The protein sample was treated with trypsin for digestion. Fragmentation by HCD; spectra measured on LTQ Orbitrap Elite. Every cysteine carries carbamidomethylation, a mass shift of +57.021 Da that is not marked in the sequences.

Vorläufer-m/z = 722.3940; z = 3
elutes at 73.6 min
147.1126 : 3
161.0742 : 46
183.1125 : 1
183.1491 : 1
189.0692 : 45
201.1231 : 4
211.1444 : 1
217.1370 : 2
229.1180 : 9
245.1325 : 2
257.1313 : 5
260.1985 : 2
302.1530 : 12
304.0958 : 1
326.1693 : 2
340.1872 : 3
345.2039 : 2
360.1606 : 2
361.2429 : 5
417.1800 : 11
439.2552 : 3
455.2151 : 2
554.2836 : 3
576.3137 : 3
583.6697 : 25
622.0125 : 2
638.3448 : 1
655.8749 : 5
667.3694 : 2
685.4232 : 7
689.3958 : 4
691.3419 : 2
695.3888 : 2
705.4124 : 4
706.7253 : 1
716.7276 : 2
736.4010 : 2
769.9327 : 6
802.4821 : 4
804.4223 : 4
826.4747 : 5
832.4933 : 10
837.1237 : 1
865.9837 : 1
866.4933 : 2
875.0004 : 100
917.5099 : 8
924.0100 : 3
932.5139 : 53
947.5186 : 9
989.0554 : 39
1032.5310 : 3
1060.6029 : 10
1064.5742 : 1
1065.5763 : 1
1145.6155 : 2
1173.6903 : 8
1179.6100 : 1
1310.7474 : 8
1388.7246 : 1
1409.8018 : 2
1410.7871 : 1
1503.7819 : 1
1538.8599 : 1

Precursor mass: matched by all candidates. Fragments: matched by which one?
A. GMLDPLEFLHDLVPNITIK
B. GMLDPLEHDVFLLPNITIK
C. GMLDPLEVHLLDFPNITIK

Option: C; peptide: GMLDPLEVHLLDFPNITIK. In terms of matched b and y ions, the counts are 16 for A, 15 for B and 21 for C.

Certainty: very strong, 99%
Matched peaks: {"y1+": 147.11, "a2+": 161.07, "int PL-CO": 183.15, "b2+": 189.07, "int LD-CO": 201.12, "int PL": 211.14, "int ML-CO": 217.14, "int LD": 229.12, "int ML": 245.13, "y2+": 260.20, "b3+": 302.15, "int LDP": 326.17, "int PLE": 340.19, "int MLD": 360.16, "y3+": 361.24, "b4+": 417.18, "int LDPL": 439.26, "int DPLE": 455.22, "int PLEVH": 576.31, "y16+++": 622.01, "y11++": 655.87, "y6+": 685.42, "int PLEVHL": 689.40, "y12++": 705.41, "y13++": 769.93, "y14++": 826.47, "y7+": 832.49, "y15-NH3++": 866.49, "y15++": 875.00, "y16++": 932.51, "y8+": 947.52, "y17++": 989.06, "y9+": 1060.60, "y10+": 1173.69, "y11+": 1310.75, "y12+": 1409.80, "y13+": 1538.86}